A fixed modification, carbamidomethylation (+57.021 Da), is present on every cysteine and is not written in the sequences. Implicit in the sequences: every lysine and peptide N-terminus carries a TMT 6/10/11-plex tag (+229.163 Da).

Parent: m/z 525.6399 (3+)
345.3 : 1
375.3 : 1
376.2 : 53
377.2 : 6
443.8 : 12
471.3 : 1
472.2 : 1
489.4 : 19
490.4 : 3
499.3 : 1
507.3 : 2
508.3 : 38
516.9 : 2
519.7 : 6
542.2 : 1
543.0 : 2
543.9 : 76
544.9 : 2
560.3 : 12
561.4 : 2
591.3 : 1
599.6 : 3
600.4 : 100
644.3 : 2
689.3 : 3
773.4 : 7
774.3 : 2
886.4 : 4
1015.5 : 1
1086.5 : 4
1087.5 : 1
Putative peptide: no peptide assigned
Observed mass: 1573.898 Da

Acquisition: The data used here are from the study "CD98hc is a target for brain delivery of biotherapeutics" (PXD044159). The sample was sourced from Homo sapiens. Protease: trypsin. Spectra were acquired by CID fragmentation; the instrument was Orbitrap Fusion. Expect fragment mass errors of up to 0.5 m/z.